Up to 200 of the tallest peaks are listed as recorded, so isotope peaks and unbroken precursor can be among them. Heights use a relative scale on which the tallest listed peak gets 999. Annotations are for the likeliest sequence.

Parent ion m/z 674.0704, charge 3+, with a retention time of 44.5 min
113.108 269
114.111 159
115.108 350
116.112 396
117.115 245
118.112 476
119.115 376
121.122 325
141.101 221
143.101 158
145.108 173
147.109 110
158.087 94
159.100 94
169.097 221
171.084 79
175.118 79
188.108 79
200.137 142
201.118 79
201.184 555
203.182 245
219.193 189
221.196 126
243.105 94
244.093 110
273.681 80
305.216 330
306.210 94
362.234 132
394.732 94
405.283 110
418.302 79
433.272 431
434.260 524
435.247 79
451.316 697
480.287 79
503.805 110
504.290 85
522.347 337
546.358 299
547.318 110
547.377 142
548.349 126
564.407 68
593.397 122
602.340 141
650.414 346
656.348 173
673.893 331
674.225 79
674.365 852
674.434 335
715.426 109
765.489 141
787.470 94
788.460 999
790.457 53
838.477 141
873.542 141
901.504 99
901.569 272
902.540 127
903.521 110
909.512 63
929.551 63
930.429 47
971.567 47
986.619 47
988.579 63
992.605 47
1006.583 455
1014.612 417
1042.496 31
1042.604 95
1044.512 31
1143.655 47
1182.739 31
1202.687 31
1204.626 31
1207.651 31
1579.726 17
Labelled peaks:
788.460: b5
451.316: y1
118.112: tag reporter
1006.583: y8
433.272: b2
1014.612: b7
116.112: tag reporter
119.115: tag reporter
115.108: tag reporter
650.414: y4
522.347: y2
121.122: tag reporter
546.358: b3
113.108: tag reporter
117.115: tag reporter
114.111: tag reporter
362.234: b1
593.397: y3
405.283: a2
503.805: y8++
988.579: y8-H2O
Best candidate: (itraq8)-GALQNIIPASTGAAK(itraq8) [almost certain]
Chemical formula: C75[13C]14H154N24[15N]2O26
Calculated mass: 2019.1938 Da
Intensity explained: 45%
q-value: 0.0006
Protein match: Glyceraldehyde-3-phosphate dehydrogenase (GAPDH, P04406)
Position in protein: 201-215
Precursor neutral mass: 2019.189 Da

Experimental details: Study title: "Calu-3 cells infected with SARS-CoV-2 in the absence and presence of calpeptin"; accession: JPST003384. Origin (species): Homo sapiens. Sample conditions: strain: Calu-3; material: cells. Enzyme: trypsin. Measurements were performed with TripleTOF 5600 as the instrument.